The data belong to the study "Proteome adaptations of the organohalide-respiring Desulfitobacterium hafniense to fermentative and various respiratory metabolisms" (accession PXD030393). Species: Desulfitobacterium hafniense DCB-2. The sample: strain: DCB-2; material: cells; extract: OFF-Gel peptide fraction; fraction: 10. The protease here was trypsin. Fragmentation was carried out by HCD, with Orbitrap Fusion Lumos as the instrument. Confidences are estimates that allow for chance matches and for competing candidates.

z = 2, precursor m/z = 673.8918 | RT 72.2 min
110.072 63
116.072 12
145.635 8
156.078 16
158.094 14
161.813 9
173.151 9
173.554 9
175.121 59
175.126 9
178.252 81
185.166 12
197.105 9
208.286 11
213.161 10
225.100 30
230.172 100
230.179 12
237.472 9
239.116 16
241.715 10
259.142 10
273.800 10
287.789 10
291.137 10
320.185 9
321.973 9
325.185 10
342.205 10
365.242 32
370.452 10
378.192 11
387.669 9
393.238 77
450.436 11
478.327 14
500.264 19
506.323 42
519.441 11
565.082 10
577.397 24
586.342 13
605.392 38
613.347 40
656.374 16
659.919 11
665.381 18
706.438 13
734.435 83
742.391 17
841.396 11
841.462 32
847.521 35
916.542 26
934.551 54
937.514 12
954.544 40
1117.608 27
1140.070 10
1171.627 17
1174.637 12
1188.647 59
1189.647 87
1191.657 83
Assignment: [TMT6plex]-YLVEISHTR
Estimated confidence: 99%
PTMs: a TMT 6/10/11-plex tag on the N-terminus
Molecular formula: C58[13C]4H100N15[15N]O17
Mass error: +9.9 ppm
Bonds covered: 7 of 8
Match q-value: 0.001
Protein: Transcriptional regulator, LysR family (Dhaf_1826, B8FQH9)
Position in protein: 8-16
Organism: Desulfitobacterium hafniense
Neutral mass: 1345.769 Da
Order not shown by the fragments: H7-T8
Fragment ions:
H immonium: 110.07
y1-NH3: 158.09
y1: 175.12
internal LV-CO: 185.17
internal SH-CO: 197.11
internal LV: 213.16
internal SH: 225.10
intact tag: 230.17
internal HT: 239.12
y2-NH3: 259.14
internal LVE: 342.21
a1: 365.24
b1: 393.24
a2: 478.33
y4: 500.26
b2: 506.32
a3: 577.40
b3: 605.39
y5: 613.35
precursor-NH3++: 665.38
a4: 706.44
b4: 734.44
y6: 742.39
y7: 841.46
b5: 847.52
b6-H2O: 916.54
b6: 934.55
y8-NH3: 937.51
y8: 954.54